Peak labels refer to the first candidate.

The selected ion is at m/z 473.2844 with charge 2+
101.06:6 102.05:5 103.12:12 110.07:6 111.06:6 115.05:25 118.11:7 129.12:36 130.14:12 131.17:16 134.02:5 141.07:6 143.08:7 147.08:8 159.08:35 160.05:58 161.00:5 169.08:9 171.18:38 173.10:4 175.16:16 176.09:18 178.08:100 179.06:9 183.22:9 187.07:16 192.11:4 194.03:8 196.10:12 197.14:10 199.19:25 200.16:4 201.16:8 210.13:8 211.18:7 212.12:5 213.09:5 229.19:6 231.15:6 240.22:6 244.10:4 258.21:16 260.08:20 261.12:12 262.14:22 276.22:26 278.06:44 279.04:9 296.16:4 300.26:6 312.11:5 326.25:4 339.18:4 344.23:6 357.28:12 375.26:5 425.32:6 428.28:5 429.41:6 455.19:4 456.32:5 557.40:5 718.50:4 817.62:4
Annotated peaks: 101.06 (a1), 129.12 (y1-H2O), 147.08 (y1), 210.13 (b2-H2O), 258.21 (y2-H2O), 276.22 (y2), 339.18 (b3-H2O), 357.28 (b3), 375.26 (y3), 718.50 (y6)
Candidate: KVELTVEK [probable]; alternatively KEIVTLDK [unlikely]
Different peptides fit this precursor.
Mods: none; Calculated monoisotopic mass: 944.5542 Da; Mass error: -0.0 ppm; Explained intensity: 15%; Backbone bonds with an ion: 5 of 7; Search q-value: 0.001; Order taken from the database: K1-V2, L4-T5

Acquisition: The protease used was trypsin. Tandem mass spectra were obtained by HCD. The fragment scans are low resolution (about ±0.5 m/z).